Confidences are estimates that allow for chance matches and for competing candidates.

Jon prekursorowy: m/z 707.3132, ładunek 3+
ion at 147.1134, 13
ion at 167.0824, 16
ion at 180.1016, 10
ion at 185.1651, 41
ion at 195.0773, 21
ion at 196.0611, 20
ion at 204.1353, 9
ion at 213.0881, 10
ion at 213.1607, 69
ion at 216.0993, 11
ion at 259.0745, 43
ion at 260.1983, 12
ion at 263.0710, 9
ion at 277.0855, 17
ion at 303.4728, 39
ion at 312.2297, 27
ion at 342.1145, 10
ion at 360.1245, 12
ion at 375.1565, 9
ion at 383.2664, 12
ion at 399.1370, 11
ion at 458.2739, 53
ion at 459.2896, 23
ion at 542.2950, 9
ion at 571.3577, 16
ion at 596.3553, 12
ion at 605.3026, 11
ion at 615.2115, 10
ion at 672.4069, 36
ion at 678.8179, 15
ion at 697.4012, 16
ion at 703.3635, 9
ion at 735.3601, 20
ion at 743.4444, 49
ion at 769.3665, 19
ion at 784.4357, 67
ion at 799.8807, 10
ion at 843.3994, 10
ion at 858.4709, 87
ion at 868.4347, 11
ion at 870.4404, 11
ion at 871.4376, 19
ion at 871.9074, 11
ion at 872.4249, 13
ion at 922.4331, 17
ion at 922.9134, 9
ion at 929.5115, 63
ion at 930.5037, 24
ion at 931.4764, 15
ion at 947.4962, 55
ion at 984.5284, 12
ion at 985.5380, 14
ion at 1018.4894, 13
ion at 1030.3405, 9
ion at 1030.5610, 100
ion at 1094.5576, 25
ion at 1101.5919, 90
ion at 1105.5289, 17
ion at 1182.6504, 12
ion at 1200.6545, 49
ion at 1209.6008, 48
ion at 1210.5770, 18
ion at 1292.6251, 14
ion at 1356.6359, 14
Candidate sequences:
1) EM(ox)TGSELM(ox)DFYSTHAQLK (prob. 0.99)
Modified residues: oxidation on M2 and oxidation on M8 | Elemental formula: C90H138N22O33S2 | Theoretical neutral mass: 2118.9238 Da | Protein match: Phenylalanine--tRNA ligase beta subunit (beta-PheRS, Q9VCA5) | Position in protein: 191-208 | Measured neutral mass: 2118.918 Da | Order not fixed by the main ion series: E1-M2, A15-Q16
Peak identities: 147.1134 -> y1, 213.0881 -> b2-CH4SO, 259.0745 -> b2-H2O, 260.1983 -> y2, 277.0855 -> b2, 360.1245 -> b3-H2O, 459.2896 -> y4, 596.3553 -> y5, 605.3026 -> y10²⁺, 678.8179 -> y11²⁺, 697.4012 -> y6, 703.3635 -> y12-CH4SO²⁺, 735.3601 -> y12²⁺, 784.4357 -> y7, 799.8807 -> y13²⁺, 843.3994 -> y14²⁺, 871.9074 -> y15²⁺, 922.4331 -> y16²⁺, 947.4962 -> y8, 1094.5576 -> y9, 1209.6008 -> y10, 1292.6251 -> y11-CH4SO, 1356.6359 -> y11

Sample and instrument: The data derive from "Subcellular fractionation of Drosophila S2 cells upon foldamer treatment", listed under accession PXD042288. Sample origin: Drosophila melanogaster. Proteins were proteolysed with trypsin. Instrument used: Q Exactive HF. Fragmentation used: HCD.